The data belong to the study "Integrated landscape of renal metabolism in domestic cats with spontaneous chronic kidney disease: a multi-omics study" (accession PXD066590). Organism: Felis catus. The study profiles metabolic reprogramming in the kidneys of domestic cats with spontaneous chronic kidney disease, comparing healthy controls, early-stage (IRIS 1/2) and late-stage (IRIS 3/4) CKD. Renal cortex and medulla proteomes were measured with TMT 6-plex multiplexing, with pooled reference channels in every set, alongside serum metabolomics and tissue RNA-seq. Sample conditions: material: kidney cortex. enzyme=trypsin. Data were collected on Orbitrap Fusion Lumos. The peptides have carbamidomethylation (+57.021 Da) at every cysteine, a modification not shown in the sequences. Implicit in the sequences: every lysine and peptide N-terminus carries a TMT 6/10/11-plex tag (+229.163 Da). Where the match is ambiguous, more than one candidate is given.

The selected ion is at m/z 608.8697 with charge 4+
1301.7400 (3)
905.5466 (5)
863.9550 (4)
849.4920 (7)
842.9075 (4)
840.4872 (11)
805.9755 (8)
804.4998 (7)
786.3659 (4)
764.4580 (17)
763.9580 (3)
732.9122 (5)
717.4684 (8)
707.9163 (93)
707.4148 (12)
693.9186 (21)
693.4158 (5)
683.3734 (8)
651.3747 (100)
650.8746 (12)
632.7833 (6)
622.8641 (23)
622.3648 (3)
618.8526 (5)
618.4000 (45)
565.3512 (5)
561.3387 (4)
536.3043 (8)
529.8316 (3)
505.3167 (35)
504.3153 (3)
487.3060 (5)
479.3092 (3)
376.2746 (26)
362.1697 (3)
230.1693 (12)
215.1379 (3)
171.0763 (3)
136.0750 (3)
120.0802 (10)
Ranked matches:
- KQLETADGIITSVLEK (prob. 0.99)
Modifications: only the fixed ones
Elemental formula: C100[13C]12H193N22[15N]3O33
Calculated monoisotopic mass: 2431.4506 Da
Precursor error: -0.4 ppm
Explained intensity: 75%
Bond coverage: 12 of 15
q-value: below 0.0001
From protein: Peroxisomal bifunctional enzyme (EHHADH, A0ABI8A615)
Ion assignments: b8²⁺ 651.3747, b9²⁺ 707.9163, y3 618.4000, y2 505.3167, y1 376.2746, b7²⁺ 622.8641, b10²⁺ 764.4580, intact tag 230.1693, b11-H2O²⁺ 805.9755, y4 717.4684, y5 804.4998, b12-H2O²⁺ 849.4920, y6 905.5466, y2-H2O 487.3060, b6²⁺ 565.3512, b5²⁺ 529.8316, b4²⁺ 479.3092, int. IT 215.1379, b8 1301.7400